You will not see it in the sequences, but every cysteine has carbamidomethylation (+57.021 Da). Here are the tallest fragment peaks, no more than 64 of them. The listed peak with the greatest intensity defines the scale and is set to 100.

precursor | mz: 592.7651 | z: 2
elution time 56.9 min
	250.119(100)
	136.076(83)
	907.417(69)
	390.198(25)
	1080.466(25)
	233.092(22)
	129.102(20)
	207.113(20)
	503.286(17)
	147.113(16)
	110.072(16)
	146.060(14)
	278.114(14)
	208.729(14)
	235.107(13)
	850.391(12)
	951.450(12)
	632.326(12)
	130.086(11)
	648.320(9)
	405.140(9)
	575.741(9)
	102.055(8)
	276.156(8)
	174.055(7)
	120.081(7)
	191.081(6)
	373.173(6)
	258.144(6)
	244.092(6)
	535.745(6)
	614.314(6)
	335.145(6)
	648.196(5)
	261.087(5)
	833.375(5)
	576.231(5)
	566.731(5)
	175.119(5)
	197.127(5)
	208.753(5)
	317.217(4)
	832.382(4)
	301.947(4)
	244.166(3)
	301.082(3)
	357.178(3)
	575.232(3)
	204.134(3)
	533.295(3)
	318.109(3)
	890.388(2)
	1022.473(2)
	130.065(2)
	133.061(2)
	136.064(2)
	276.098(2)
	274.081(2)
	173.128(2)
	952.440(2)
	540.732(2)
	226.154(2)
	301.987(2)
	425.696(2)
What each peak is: 102.055 imm. E, 129.102 y1-H2O, 130.086 y1-NH3, 136.076 imm. Y, 147.113 y1, 244.092 int NE, 250.119 a2, 258.144 y2-H2O, 261.087 b2-NH3, 276.098 int GW[Dioxidation], 276.156 y2, 278.114 b2, 318.109 b3-NH3, 357.178 int EIN, 373.173 y3-NH3, 390.198 y3, 405.140 int GW[Dioxidation]E, 503.286 y4, 535.745 y8++, 614.314 y5-H2O, 632.326 y5, 832.382 y6-H2O, 833.375 y6-NH3, 850.391 y6, 890.388 y7-NH3, 907.417 y7
ID: NYGW[Dioxidation]EINEK - very likely
Mods: dioxidation on W4; Precursor error: +0.9 ppm; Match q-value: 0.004; Precursor neutral mass: 1183.516 Da; Residues whose order the peaks leave open: none

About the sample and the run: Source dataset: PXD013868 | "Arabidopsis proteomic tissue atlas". Origin (species): Arabidopsis thaliana. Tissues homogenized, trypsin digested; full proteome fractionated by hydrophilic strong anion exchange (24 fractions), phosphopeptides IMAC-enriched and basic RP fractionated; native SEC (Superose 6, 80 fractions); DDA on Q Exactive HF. The sample: strain: Columbia-0; genotype: wild type. The proteins underwent trypsin digestion. Precursors were fragmented using HCD; instrument: Q Exactive HF.